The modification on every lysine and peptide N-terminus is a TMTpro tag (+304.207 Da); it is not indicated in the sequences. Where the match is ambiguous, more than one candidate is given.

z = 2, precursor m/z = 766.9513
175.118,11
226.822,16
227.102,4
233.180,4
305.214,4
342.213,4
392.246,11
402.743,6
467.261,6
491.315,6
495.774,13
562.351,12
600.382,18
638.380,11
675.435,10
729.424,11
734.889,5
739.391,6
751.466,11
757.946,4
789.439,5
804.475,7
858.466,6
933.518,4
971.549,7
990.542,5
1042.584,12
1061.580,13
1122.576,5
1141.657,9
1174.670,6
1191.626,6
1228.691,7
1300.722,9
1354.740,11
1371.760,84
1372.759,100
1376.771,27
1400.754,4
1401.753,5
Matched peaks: [(175.12, "y1+"), (305.21, "cleaved tag"), (342.21, "y3-NH3+"), (392.25, "b1+"), (491.32, "b2+"), (562.35, "b3+"), (600.38, "y6+"), (675.44, "b4+"), (729.42, "y7+"), (757.95, "parent-H2O++"), (804.48, "b5+"), (858.47, "y8+"), (933.52, "b6+"), (971.55, "y9+"), (990.54, "b7+"), (1042.58, "y10+"), (1061.58, "b8+"), (1141.66, "y11+"), (1174.67, "b9+")]
Candidates, best first:
#1 SVALEEGAILAR, probability 99%
Elemental formula: C61[13C]7H118N16[15N]2O21
Monoisotopic mass: 1531.8894 Da
Explained intensity: 32%
Backbone bonds with an ion: 10 of 11
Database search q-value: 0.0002
Stretches of unproven order: L10-A11

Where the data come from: Digestion enzyme: trypsin. What were the spectra measured on? Orbitrap Fusion Lumos.